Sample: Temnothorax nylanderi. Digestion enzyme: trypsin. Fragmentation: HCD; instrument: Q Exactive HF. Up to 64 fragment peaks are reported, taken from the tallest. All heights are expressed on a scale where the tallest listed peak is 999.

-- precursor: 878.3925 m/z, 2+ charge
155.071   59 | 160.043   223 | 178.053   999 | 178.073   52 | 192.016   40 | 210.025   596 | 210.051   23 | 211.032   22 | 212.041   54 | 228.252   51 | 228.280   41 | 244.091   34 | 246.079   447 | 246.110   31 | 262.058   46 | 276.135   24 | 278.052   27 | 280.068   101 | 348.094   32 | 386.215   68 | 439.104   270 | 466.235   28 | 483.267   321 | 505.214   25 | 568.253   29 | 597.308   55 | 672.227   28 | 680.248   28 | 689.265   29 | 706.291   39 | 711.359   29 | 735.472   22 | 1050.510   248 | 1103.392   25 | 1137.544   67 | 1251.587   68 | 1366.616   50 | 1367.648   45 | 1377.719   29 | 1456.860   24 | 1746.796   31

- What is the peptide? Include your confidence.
  GGFQDNSPNQNNPPNR (secure)

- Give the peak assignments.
  386.22: y3; 466.24: y4-NH3; 483.27: y4; 505.21: b5; 568.25: int PNQNN; 597.31: y5; 689.27: b7-NH3; 706.29: b7; 711.36: y6; 1050.51: y9; 1137.54: y10; 1251.59: y11; 1366.62: y12